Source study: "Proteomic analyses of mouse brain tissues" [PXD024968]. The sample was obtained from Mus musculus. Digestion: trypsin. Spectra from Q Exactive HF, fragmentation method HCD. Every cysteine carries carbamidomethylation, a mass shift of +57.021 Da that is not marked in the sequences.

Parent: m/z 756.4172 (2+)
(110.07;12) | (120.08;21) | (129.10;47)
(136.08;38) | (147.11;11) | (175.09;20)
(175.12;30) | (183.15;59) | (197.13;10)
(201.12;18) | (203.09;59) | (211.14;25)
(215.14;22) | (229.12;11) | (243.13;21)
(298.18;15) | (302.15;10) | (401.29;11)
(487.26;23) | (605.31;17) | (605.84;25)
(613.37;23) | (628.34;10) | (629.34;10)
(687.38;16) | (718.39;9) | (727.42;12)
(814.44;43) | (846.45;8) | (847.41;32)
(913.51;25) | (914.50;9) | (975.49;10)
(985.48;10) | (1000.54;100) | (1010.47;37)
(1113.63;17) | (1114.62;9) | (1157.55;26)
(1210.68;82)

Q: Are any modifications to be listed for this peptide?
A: No reportable modification.

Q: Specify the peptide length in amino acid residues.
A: 14 residues in total.

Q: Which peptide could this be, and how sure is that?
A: MAVPISVSNPDLLR 0.99

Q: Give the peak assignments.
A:
  175.09 a2
  175.12 y1
  183.15 int(PI-CO)
  197.13 int(VP)
  201.12 int(IS)
  203.09 b2
  211.14 int(PI)
  229.12 int(DL)
  298.18 int(PIS)
  302.15 b3
  401.29 y3
  605.84 y11(2+)
  613.37 y5
  727.42 y6
  814.44 y7
  913.51 y8
  1000.54 y9
  1113.63 y10
  1210.68 y11

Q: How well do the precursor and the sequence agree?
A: Taking 756.4162 as the calculated m/z, the error equals +1.4 ppm.

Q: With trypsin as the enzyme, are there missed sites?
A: None were missed.

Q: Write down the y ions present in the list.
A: y1, y3, y5, y6, y7, y8, y9, y10 and y11.

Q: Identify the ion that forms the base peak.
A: m/z 1000.54 is due to y9, that is, the last 9 residues (SVSNPDLLR), charge 1+.